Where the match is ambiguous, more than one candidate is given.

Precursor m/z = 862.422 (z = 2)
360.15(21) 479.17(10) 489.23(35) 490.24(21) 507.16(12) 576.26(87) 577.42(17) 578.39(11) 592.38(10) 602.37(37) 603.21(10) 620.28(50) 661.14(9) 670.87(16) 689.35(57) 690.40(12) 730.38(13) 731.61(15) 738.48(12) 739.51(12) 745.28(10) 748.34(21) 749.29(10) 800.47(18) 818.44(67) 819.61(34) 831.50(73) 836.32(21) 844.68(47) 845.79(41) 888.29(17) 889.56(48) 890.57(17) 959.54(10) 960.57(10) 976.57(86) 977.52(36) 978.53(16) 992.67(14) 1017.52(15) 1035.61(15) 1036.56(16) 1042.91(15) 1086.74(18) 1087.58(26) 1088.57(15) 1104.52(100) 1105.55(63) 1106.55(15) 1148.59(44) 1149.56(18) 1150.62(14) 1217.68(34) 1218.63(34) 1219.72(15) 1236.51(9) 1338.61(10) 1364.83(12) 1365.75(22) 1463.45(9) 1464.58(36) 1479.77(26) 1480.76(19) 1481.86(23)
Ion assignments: [(489.23, "y4"), (576.26, "y5 +S"), (689.35, "y6 +I"), (818.44, "y7 +E"), (889.56, "y8 +A"), (976.57, "y9 +S"), (1104.52, "y10 +Q"), (1217.68, "y11 +I"), (1364.83, "y12 +F"), (1479.77, "y13 +D"), (360.15, "b3 +TE(me)D"), (507.16, "b4 +F"), (620.28, "b5 +I"), (748.34, "b6 +Q"), (1035.61, "b9 +SAE"), (1148.59, "b10 +I"), (1464.58, "b13 +SND"), (1087.58, "y10-NH3"), (602.37, "b5-H2O"), (730.38, "b6-H2O"), (1017.52, "b9-H2O"), (479.17, "a4"), (592.38, "a5"), (577.42, "y5 M+1"), (603.21, "b5-H2O M+1"), (690.40, "y6 M+1"), (749.29, "b6 M+1"), (819.61, "y7 M+1"), (890.57, "y8 M+1"), (977.52, "y9 M+1"), (1088.57, "y10-NH3 M+1"), (1105.55, "y10 M+1"), (1149.56, "b10 M+1"), (1480.76, "y13 M+1")]
Likeliest peptide: TE(me)DFIQSAEISNDLK (more likely than not) / TED(me)FIQSAEISNDLK (less likely)
Positional isomers that this scan does not fully resolve.
Source protein: Ataxin-1 (ATXN1, P54253)
Precursor neutral mass: 1722.829 Da

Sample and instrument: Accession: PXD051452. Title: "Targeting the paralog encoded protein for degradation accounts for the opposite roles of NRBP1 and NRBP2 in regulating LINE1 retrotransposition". The sample was sourced from Homo sapiens. Sample details: strain: MCF-7; material: cells; extract: immunoprecipitate, in-gel trypsin digest. Enzymatic digestion was performed using trypsin. MS2 resolution: low (0.5 m/z tolerance).